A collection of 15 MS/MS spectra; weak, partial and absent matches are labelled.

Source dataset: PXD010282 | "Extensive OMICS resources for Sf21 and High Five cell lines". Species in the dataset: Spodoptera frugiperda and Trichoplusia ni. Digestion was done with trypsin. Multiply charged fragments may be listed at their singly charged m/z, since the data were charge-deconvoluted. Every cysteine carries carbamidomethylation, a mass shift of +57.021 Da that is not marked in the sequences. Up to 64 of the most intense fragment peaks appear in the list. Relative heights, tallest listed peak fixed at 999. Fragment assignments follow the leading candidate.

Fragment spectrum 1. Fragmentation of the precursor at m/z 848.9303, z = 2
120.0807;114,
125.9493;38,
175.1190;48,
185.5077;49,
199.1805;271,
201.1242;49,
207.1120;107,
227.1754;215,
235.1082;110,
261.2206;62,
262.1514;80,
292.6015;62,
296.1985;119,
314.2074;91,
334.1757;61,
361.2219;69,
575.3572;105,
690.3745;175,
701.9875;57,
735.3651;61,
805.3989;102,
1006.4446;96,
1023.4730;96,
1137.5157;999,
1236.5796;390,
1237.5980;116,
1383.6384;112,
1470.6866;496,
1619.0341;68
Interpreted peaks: imm F 120.0807, y1 175.1190, a2 199.1805, internal LS 201.1242, internal SF-CO 207.1120, b2 227.1754, internal SF 235.1082, y2 262.1514, b3-H2O 296.1985, b3 314.2074, internal SFV 334.1757, y3 361.2219, y5 575.3572, y6 690.3745, y7 805.3989, y8-NH3 1006.4446, y8 1023.4730, y9 1137.5157, y10 1236.5796, y11 1383.6384, y12 1470.6866
Top candidate: LLSFVNW[Dioxidation]DDTLVSR [90%]
Modifications: dioxidation on W7
Share of listed intensity explained: 88%
Neutral mass: 1695.846 Da

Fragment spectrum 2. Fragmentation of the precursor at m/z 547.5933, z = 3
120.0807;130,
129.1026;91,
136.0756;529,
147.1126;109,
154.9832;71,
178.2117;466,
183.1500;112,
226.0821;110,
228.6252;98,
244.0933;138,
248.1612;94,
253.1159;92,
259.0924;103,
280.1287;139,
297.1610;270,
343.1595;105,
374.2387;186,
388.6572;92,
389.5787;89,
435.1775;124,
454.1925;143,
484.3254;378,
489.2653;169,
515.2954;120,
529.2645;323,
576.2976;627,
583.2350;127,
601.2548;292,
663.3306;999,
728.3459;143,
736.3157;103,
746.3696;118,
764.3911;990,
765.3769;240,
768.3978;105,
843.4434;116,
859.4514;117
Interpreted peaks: y1-H2O 129.1026, imm Y 136.0756, y1 147.1126, b2-H2O 226.0821, b2 244.0933, internal EE 259.0924, b3 343.1595, y3 374.2387, b4-H2O 454.1925, y4 489.2653, y5 576.2976, b5-H2O 583.2350, y6 663.3306, y7-H2O 746.3696, y8-H2O 859.4514
Top candidate: ENVEEYLTSSN[Deamidated]NLK [95%]
Modifications: deamidation on N11
Share of listed intensity explained: 44%
Protein: Signal recognition particle receptor subunit beta (LOC113498464, A0A7E5W0W9)
Neutral mass: 1639.758 Da

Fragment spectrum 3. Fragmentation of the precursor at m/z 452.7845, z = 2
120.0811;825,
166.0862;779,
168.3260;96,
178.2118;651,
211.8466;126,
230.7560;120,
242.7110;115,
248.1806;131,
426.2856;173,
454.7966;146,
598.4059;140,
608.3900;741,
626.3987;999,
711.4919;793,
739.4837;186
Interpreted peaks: imm F 120.0811, y1 166.0862, b4 426.2856, a6 598.4059, b6-H2O 608.3900, b6 626.3987, a7 711.4919, b7 739.4837
Top candidate: RVGILSIF [75%]
Neutral mass: 903.554 Da

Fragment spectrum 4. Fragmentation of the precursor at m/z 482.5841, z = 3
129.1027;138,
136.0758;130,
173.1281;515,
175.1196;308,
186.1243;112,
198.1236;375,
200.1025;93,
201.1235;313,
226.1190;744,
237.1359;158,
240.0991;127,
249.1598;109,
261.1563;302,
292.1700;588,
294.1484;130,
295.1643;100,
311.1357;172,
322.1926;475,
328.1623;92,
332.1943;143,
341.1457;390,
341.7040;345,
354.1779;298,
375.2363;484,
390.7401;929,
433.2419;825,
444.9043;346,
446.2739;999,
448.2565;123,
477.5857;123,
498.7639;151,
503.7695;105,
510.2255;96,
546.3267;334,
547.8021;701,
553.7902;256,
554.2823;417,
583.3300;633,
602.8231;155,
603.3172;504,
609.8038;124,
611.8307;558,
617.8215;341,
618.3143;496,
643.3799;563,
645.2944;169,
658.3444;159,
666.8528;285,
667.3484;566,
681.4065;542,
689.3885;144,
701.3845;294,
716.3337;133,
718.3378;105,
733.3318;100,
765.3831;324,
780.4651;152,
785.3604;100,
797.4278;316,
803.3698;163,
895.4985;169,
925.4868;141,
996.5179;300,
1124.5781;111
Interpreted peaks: y1-H2O 129.1027, b2 186.1243, y3 261.1563, y7++ 322.1926, y4 332.1943, y5 433.2419, y6 546.3267, y7 643.3799, b6 645.2944, b7 716.3337, b8-H2O 785.3604, b8 803.3698
Top candidate: KGW[Oxidation]EAGASPLTAGGK [70%]
Neutral mass: 1444.730 Da

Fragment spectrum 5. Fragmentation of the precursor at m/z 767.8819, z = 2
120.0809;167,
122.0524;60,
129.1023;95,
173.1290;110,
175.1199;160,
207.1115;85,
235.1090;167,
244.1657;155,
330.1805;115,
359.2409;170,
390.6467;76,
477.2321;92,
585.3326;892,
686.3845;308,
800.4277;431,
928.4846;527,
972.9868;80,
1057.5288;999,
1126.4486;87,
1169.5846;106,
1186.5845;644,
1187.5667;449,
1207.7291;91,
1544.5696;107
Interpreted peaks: imm F 120.0809, y1 175.1199, a2 207.1115, b2 235.1090, b3-H2O 330.1805, y3 359.2409, b4 477.2321, y5 585.3326, y6 686.3845, y7 800.4277, y8 928.4846, y9 1057.5288, y10 1186.5845
Top candidate: FSIEEQNTPEALR as its M+1 isotope [99%]
Modifications: none
Share of listed intensity explained: 77%
Protein: tRNA pseudouridine(38/39) synthase (LOC113502512, A0A7E5WID7)
Neutral mass: 1533.749 Da (M+1 peak)

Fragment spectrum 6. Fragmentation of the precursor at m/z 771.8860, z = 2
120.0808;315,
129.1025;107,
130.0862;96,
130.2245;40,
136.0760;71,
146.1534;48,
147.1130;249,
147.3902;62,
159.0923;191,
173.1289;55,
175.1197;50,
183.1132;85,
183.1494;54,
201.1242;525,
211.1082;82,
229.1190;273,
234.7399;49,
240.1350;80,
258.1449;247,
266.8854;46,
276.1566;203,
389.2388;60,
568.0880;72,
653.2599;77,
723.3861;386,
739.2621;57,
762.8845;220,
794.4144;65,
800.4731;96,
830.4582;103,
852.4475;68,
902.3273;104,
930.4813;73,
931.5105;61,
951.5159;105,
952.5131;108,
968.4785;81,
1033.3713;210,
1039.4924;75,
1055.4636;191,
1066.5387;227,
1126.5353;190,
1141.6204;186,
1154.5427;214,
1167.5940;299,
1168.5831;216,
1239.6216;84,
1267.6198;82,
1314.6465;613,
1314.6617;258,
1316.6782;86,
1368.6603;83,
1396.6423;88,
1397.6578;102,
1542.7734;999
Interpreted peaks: imm F 120.0808, y1-H2O 129.1025, y1-NH3 130.0862, y1 147.1130, a2 201.1242, b2-H2O 211.1082, b2 229.1190, y2-H2O 258.1449, y2 276.1566, y3 389.2388, precursor-H2O++ 762.8845, y7 852.4475, y8 951.5159, y8 M+1 952.5131, b9 1055.4636, y9 1066.5387, a10 1126.5353, b10 1154.5427, y10 1167.5940, a11 1239.6216, b11 1267.6198, y11 1314.6617, precursor 1542.7734
Top candidate: EVFTDVEVNVLEK with a sodium ion in place of a proton (+21.982 Da); the site is not settled [90%]
Neutral mass: 1541.757 Da

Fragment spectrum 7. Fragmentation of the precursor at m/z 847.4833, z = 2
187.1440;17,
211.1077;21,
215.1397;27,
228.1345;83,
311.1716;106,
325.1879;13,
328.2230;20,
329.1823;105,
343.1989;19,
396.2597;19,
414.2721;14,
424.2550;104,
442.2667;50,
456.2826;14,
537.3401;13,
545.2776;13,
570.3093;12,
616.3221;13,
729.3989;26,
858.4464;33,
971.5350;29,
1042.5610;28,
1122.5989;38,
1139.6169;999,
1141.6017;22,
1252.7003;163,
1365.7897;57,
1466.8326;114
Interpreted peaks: internal TI-CO 187.1440, b2-NH3 211.1077, internal TI 215.1397, b2 228.1345, b3-H2O 311.1716, internal QTI-H2O 325.1879, internal TII 328.2230, b3 329.1823, internal QTI 343.1989, a4 414.2721, b4-H2O 424.2550, b4 442.2667, internal QTII 456.2826, b5-H2O 537.3401, y4 545.2776, y10++ 570.3093, y5 616.3221, y6 729.3989, y7 858.4464, y8 971.5350, y9 1042.5610, y10-NH3 1122.5989, y10 1139.6169, y11 1252.7003, y12 1365.7897, y13 1466.8326
Top candidate: VQTIIPALELANQQR [99%]
Modifications: none
Share of listed intensity explained: 98%
Neutral mass: 1692.952 Da

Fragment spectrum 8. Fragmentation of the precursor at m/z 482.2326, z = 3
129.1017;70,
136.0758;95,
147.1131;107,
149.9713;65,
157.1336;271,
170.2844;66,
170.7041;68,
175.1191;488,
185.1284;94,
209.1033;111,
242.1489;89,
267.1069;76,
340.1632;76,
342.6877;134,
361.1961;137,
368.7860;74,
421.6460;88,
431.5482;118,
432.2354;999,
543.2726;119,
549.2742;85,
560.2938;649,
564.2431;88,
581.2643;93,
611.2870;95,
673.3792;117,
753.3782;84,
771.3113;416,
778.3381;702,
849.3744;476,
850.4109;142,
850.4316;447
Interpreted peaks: y1 175.1191, internal AH 209.1033, internal LQ 242.1489, internal HE 267.1069, y2 361.1961, y3 432.2354, y4-NH3 543.2726, y4 560.2938, y5 673.3792, b7 771.3113
Top candidate: AQAHESM[Oxidation]LQAWR as its M+1 isotope [85%]
Modifications: oxidation on M7
Share of listed intensity explained: 47%
Protein: Steroidogenic acute regulatory protein-like (LOC113499851, A0A7E5W6T1)
Neutral mass: 1443.676 Da (M+1 peak)

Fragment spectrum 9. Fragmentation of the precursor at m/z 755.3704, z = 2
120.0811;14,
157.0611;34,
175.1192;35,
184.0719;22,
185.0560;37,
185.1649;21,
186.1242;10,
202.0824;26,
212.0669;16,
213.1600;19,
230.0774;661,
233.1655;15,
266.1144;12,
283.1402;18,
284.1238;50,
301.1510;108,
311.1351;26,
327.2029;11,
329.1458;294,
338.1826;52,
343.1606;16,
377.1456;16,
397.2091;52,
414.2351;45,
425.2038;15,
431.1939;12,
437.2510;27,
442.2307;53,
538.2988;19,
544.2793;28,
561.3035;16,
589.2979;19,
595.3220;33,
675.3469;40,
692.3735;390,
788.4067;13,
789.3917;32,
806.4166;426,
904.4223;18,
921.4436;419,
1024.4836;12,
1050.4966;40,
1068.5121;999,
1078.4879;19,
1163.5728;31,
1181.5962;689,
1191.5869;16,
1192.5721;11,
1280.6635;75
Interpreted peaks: imm F 120.0811, y1 175.1192, internal VL-CO 185.1649, a2 202.0824, b2-H2O 212.0669, internal VL 213.1600, b2 230.0774, a3 301.1510, b3-H2O 311.1351, b3 329.1458, y2 338.1826, internal FDN 377.1456, a4 414.2351, b4-NH3 425.2038, y3 437.2510, b4 442.2307, y4 538.2988, a5 561.3035, b5 589.2979, y5 595.3220, y6-NH3 675.3469, y6 692.3735, y7-H2O 788.4067, y7-NH3 789.3917, y7 806.4166, y8-NH3 904.4223, y8 921.4436, y9-H2O 1050.4966, y9 1068.5121, y10 1181.5962, y11 1280.6635
Top candidate: NN[Deamidated]VLFDNPGTVYR [65%] / N[Deamidated]NVLFDNPGTVYR [30%]
The doubt is over which residue is modified.
Protein: Uncharacterized protein LOC113494674 (LOC113494674, A0A7E5VKN5)
Neutral mass: 1508.726 Da

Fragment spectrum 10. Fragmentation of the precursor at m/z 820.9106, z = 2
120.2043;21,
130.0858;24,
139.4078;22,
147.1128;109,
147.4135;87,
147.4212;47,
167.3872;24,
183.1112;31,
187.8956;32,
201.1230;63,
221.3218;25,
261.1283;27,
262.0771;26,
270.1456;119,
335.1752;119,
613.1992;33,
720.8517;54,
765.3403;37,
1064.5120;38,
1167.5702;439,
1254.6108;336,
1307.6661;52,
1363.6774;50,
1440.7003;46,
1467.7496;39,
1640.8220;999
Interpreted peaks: y1-NH3 130.0858, y1 147.1128, b2-H2O 183.1112, b2 201.1230, y2-NH3 261.1283, b3-H2O 270.1456, y3 335.1752, y14++ 720.8517, b8 765.3403, b11 1064.5120, y11 1167.5702, y12 1254.6108, b14 1363.6774, y14 1440.7003, precursor 1640.8220
Top candidate: LSSVSPGDTVVIEGMK and a sodium ion in place of a proton (+21.982 Da), position not fixed by the fragments [90%]
Protein: Uncharacterized protein LOC113503382 (LOC113503382, A0A7E5WK78)
Neutral mass: 1639.807 Da

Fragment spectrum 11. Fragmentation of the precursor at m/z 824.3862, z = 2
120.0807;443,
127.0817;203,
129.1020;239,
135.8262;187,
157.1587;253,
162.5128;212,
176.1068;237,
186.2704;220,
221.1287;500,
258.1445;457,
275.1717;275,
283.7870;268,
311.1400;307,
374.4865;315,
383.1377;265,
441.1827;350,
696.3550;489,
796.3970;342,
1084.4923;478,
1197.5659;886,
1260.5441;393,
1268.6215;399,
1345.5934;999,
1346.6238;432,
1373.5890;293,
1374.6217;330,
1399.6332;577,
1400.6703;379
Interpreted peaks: imm F 120.0807, y1-H2O 129.1020, a2 221.1287, y2-NH3 258.1445, y2 275.1717, y9 1084.4923, y10 1197.5659, y11 1268.6215, b12 1373.5890, y12 1399.6332
Top candidate: FTMALDSEQNTIQK, carrying a sodium ion in place of a proton (+21.982 Da) at an undetermined site [40%]
Neutral mass: 1646.758 Da

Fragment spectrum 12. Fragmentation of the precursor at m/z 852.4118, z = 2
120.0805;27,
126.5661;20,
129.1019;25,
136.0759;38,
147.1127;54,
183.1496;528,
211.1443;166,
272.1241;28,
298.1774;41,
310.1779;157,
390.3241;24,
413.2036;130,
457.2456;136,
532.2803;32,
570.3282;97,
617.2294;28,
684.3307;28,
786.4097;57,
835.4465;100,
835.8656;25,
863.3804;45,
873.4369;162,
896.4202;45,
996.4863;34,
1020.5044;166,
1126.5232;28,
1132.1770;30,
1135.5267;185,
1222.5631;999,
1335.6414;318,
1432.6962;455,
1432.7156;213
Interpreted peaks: imm F 120.0805, y1-H2O 129.1019, imm Y 136.0759, y1 147.1127, internal PL-CO 183.1496, internal PL 211.1443, b3 272.1241, internal PLS 298.1774, y2 310.1779, internal PLSD 413.2036, y3 457.2456, y4 570.3282, y6 786.4097, y7 873.4369, y8 1020.5044, y9 1135.5267, y10 1222.5631, y11 1335.6414, y12 1432.6962
Top candidate: N[Deamidated]GVPLSDFSSELFYK [90%]
Modifications: deamidation on N1
Share of listed intensity explained: 85%
Protein: Hemolin (LOC113508005, A0A7E5X0Q0)
Neutral mass: 1702.809 Da

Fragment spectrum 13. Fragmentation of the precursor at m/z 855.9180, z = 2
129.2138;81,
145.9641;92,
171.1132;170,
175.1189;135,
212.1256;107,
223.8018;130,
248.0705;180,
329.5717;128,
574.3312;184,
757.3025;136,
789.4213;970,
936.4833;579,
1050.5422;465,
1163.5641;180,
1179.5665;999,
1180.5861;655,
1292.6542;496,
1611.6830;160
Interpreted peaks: b2 171.1132, y1 175.1189, internal SC 248.0705, y6 574.3312, y8 789.4213, y9 936.4833, y10 1050.5422, y11 1179.5665, y12 1292.6542
Top candidate: VASCIENFNTGTAAVR as its M+1 isotope [99%]
Modifications: only the fixed ones
Share of listed intensity explained: 71%
Protein: tRNA (32-2'-O)-methyltransferase regulator THADA (LOC113495912, A0A7E5VR07)
Neutral mass: 1709.821 Da (M+1 peak)

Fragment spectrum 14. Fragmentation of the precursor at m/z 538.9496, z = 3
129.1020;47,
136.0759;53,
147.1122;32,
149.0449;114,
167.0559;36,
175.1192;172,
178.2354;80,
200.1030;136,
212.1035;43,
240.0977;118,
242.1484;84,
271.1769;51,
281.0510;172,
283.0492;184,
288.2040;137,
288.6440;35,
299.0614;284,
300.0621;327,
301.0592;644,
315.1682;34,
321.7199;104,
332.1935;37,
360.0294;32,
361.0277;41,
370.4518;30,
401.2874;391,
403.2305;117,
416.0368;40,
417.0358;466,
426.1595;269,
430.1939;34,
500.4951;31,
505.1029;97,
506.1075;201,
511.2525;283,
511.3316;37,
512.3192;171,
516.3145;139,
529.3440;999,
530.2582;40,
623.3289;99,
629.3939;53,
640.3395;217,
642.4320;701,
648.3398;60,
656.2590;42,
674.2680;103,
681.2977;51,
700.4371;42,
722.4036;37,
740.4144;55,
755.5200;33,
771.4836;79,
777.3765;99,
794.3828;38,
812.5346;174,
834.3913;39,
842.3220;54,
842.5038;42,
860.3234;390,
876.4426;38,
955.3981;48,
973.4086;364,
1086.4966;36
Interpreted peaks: y1 175.1192, internal LQ 242.1484, y2-NH3 271.1769, y2 288.2040, b3 315.1682, y5++ 321.7199, y3 401.2874, b4 430.1939, y4-NH3 512.3192, y4 529.3440, y5 642.4320, b6-H2O 656.2590, b6 674.2680, y6 755.5200, y7 812.5346, b8-H2O 842.3220, b8 860.3234, b9-H2O 955.3981, b9 973.4086, b10 1086.4966
Top candidate: GKEN[Deamidated]DEEGLLQILR [98%]
Modifications: deamidation on N4
Share of listed intensity explained: 45%
Protein: Leucine-rich PPR motif-containing protein, mitochondrial (LOC113497831, A0A7E5VYJ3)
Neutral mass: 1613.827 Da

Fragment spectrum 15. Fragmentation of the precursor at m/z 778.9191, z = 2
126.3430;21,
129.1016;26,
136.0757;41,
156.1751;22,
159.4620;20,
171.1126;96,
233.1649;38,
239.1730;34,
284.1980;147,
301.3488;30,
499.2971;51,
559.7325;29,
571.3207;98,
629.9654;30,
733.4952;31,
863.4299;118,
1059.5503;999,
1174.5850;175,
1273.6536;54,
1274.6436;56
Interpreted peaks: imm Y 136.0757, b2 171.1126, b3 284.1980, y5 571.3207, y7 863.4299, y9 1059.5503, y10 1174.5850, y11 1273.6536
Top candidate: VAIVDPVYEPVRAE [90%]
Modifications: none
Share of listed intensity explained: 82%
Neutral mass: 1555.824 Da